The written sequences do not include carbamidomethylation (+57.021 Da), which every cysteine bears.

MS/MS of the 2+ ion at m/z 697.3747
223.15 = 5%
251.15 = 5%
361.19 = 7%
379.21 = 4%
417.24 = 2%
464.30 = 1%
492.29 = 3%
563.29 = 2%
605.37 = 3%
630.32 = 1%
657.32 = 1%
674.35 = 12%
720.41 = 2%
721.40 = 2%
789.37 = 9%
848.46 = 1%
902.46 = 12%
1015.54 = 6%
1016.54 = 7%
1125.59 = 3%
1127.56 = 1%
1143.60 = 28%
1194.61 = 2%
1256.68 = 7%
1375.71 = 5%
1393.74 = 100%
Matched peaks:
- y3 +LER, 417.24
- y5 +QE, 674.35
- y6 +D, 789.37
- y7 +L, 902.46
- y8 +I, 1015.54
- y9 +Q, 1143.60
- y10 +I, 1256.68
- b2 +HI, 251.15
- b3 +Q, 379.21
- b4 +I, 492.29
- b5 +L, 605.37
- b6 +D, 720.41
- b7 +Q, 848.46
- y5-NH3, 657.32
- y9-H2O, 1125.59
- y9-H2O^2+, 563.29
- b3-H2O, 361.19
- a2, 223.15
- a4, 464.30
- precursor, 1393.74
- y8 M+1, 1016.54
Best match: HIQILDQELER
Confidence in the match: 99%
PTMs: none | Molecular formula: C60H100N18O20 | Error: -0.9 ppm | Cleavages seen: 8 of 10 | From protein: Complement factor H (LOC110524788, A0A8C7PCT6) | Location: 646-656 | Observed mass: 1392.735 Da

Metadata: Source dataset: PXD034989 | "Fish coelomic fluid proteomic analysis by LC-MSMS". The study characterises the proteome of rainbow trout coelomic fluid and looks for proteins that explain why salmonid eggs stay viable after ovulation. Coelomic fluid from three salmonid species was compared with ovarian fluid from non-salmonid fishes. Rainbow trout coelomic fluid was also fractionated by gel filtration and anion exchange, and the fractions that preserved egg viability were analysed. Digestion of the proteins employed trypsin. Analysis was carried out on timsTOF Pro.